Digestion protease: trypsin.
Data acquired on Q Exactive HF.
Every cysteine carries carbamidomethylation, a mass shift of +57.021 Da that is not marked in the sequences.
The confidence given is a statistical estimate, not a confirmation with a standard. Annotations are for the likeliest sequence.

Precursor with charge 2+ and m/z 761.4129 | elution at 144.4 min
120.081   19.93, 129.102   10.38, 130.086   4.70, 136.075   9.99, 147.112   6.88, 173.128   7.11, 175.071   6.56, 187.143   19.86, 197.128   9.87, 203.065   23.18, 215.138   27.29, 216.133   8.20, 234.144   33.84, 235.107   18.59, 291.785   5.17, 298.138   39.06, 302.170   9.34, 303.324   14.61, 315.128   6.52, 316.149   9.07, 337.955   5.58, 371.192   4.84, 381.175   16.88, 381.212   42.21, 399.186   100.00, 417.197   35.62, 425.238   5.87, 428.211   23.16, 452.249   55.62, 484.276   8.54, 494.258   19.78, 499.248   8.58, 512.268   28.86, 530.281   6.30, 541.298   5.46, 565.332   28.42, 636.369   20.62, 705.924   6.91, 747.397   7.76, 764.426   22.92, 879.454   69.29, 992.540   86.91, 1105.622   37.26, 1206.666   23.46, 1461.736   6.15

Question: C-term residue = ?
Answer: K, that is, lysine.

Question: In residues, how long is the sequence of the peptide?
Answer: 14 amino acid residues.

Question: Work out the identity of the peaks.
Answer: 120.081 is immonium F, 129.102 is y1-H2O, 130.086 is y1-NH3, 147.112 is y1, 175.071 is a2, 187.143 is int LT-CO, 197.128 is int LT-H2O, 203.065 is b2, 215.138 is int LT, 216.133 is y2-H2O, 234.144 is y2, 235.107 is int FS, 298.138 is b3-H2O, 302.170 is int SLT, 315.128 is int DQA, 316.149 is b3, 381.212 is y3, 399.186 is b4-H2O, 417.197 is b4, 428.211 is int LDQA, 452.249 is y4, 512.268 is b5-H2O, 530.281 is b5, 565.332 is y5, 636.369 is y6, 747.397 is y7-NH3, 764.426 is y7, 879.454 is y8, 992.540 is y9, 1105.622 is y10, 1206.666 is y11

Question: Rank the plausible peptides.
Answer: {"DSLTLLDQAIAFSK": 0.99}

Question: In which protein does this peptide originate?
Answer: DNA polymerase III subunit gamma/tau (dnaX, B9L692, Nautilia profundicola), residues 213 to 226.

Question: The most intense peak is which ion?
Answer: It is b4-H2O at m/z 399.186: the first 4 residues (DSLT), charge 1+ after loss of water.